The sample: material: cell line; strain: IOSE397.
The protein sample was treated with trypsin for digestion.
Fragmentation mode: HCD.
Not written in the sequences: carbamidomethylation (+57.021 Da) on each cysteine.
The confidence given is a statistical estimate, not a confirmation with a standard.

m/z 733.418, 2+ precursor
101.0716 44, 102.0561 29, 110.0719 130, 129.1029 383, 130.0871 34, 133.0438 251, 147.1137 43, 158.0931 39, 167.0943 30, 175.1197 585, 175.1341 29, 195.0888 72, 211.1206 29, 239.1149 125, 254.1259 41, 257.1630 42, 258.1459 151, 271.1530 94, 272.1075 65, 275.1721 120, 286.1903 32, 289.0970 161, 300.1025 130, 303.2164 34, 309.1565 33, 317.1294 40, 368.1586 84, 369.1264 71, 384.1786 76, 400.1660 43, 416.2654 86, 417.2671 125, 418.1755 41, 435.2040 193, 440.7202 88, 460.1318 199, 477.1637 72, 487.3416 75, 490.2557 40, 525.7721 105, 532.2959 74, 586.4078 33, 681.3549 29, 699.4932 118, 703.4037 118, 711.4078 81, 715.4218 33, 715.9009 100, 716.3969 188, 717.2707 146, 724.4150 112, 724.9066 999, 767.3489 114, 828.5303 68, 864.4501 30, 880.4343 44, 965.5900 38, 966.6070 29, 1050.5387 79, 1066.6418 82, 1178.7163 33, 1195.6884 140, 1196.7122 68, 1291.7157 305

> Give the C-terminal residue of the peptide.
R, that is, arginine.

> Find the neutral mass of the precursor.
Taking the proton mass 1.00728 off the m/z and then multiplying by 2 gives 1464.821 Da.

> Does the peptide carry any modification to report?
None.

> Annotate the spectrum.
y1 +R 175.1197, y2 +K 303.2164, y4 +AL 487.3416, y5 +V 586.4078, y6 +I 699.4932, y7 +E 828.5303, y8 +H 965.5900, y9 +T 1066.6418, y10 +E 1195.6884, b2 +NR 271.1530, b6 767.3489, b6²⁺ 384.1786, b7 +I 880.4343, b7²⁺ 440.7202, b8²⁺ +V 490.2557, b9 +A 1050.5387, b9²⁺ 525.7721, b11 +LK 1291.7157, y1-NH3 158.0931, y2-NH3 286.1903, b2-NH3 254.1259, prec-H2O²⁺ 724.4150, prec-NH3²⁺ 724.9066, internal TH-CO 211.1206, internal TH 239.1149, internal ETH 368.1586, immonium E 102.0561, immonium H 110.0719

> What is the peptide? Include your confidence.
NRETHEIVALKR, probability 0.99

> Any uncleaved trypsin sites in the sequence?
2 skipped, after R2 and K11.

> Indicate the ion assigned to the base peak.
The signal at m/z 724.9066 is annotated prec-NH3²⁺: the whole peptide after loss of ammonia.